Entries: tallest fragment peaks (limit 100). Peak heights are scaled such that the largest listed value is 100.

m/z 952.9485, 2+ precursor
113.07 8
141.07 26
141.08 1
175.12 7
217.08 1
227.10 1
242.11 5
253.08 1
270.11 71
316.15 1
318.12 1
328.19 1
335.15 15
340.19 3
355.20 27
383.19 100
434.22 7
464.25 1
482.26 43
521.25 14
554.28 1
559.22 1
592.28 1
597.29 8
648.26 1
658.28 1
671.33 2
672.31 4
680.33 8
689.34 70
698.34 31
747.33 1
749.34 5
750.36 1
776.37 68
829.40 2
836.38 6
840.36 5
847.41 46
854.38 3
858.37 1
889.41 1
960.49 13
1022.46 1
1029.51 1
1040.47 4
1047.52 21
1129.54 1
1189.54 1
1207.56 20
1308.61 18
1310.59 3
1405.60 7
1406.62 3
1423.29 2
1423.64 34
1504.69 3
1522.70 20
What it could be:
1. [+43.0058]-PEIVDTC[+57.0215]SLASPASVC[+57.0215]R | 99%
Error: +3.0 ppm; Share of listed intensity explained: 94%; Bonds covered: 16 of 16; Protein match: Leukotriene A-4 hydrolase (LTA4H, P09960); Location: 2-18
Peak labels: 113.07 a1, 141.07 b1, 175.12 y1, 217.08 internal DT, 242.11 a2, 270.11 b2, 316.15 internal VDT, 318.12 y2-NH3, 328.19 internal IVD, 335.15 y2, 355.20 a3, 383.19 b3, 434.22 y3, 464.25 b4-H2O, 482.26 b4, 521.25 y4, 592.28 y5, 597.29 b5, 671.33 y6-H2O, 672.31 y6-NH3, 680.33 b6-H2O, 689.34 y6, 698.34 b6, 776.37 y7, 829.40 y8-H2O, 840.36 b7-H2O, 847.41 y8, 858.37 b7, 960.49 y9, 1029.51 y10-H2O, 1040.47 b9-H2O, 1047.52 y10, 1189.54 y11-H2O, 1207.56 y11, 1308.61 y12, 1423.64 y13, 1504.69 y14-H2O, 1522.70 y14

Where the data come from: Organism of origin: Homo sapiens. Sample conditions: strain: HEK293T; material: cells; method: Q Exactive, data-dependent MS/MS. Enzymatic digestion was performed using trypsin. Which fragmentation method? HCD.